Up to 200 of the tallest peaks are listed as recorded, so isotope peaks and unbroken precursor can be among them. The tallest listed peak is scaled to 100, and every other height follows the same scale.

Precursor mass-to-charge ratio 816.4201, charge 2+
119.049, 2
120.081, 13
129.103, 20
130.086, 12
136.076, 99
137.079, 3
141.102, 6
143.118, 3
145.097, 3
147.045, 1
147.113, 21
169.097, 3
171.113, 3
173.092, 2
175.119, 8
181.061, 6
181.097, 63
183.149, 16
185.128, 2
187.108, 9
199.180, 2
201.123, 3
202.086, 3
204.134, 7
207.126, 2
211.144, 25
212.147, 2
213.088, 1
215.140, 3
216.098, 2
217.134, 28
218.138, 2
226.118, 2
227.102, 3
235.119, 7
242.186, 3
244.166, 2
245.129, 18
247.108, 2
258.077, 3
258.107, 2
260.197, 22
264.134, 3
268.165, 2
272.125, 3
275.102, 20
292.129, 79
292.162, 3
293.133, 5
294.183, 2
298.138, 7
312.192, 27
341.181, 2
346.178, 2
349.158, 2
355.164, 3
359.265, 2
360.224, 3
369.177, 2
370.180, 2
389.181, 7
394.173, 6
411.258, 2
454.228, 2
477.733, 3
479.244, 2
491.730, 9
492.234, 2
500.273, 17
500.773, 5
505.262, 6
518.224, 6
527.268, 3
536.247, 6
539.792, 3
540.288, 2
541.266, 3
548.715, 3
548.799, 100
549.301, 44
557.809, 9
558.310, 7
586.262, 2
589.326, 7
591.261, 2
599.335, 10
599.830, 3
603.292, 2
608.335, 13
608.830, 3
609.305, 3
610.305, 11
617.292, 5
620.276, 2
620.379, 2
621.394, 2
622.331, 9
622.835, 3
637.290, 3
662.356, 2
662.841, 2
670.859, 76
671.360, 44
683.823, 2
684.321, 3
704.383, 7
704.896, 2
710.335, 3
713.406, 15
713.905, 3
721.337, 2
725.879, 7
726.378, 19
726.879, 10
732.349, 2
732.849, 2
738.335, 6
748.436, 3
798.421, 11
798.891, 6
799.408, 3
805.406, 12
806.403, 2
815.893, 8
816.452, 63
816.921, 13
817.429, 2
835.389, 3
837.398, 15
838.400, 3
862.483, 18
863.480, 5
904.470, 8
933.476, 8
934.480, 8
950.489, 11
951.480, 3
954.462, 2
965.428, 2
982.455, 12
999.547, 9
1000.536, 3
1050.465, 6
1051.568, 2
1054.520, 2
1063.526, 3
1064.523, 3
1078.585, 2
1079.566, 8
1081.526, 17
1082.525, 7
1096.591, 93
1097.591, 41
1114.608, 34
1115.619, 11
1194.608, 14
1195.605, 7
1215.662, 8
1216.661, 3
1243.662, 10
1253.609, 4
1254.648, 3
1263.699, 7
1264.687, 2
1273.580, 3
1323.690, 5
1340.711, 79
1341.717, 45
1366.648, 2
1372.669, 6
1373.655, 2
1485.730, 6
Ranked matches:
1. YQPFPHNQNFVLK, almost certain
Theoretical neutral mass: 1630.8256 Da
Precursor mass error: +0.0 ppm
Share of listed intensity explained: 58%
Peak annotations: 548.799 is y9^2+; 136.076 is immonium Y; 1096.591 is y9; 1340.711 is y11; 292.129 is b2; 670.859 is y11^2+; 1341.717 is y11 13C; 549.301 is y9^2+ 13C; 671.360 is y11^2+ 13C; 1097.591 is y9 13C; 217.134 is PF-CO internal; 260.197 is y2; 147.113 is y1; 275.102 is b2-NH3; 129.103 is y1-H2O; 726.378 is y12-NH3^2+; 862.483 is y7; 245.129 is PF internal; 500.273 is y8^2+; 120.081 is immonium F; 130.086 is y1-NH3; 1243.662 is y10; 726.879 is y12-NH3^2+ 13C; 999.547 is y8; 622.331 is y10^2+; 1079.566 is y9-NH3; 235.119 is PH internal; 389.181 is b3; 738.335 is PHNQNF internal; 1485.730 is b12; 536.247 is b4; 1323.690 is y11-NH3; 500.773 is y8^2+ 13C; 863.480 is y7 13C; 293.133 is b2 13C; 622.835 is y10^2+ 13C; 1273.580 is b10; 242.186 is y2-H2O; 264.134 is a2; 637.290 is b10^2+; 748.436 is y6; 137.079 is immonium Y 13C; 226.118 is QP internal; 479.244 is PFPH internal; 721.337 is PFPHNQ internal; 359.265 is y3; 620.379 is y5; 218.138 is PF-CO internal 13C; 591.261 is PHNQN internal; 207.126 is PH-CO internal

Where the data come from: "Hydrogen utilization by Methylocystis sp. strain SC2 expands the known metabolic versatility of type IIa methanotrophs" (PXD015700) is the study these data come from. Origin (species): Methylocystis hydrogenophila. Sample conditions: strain: SC2; material: cells. Protein digestion was performed with trypsin. Measured on Q Exactive.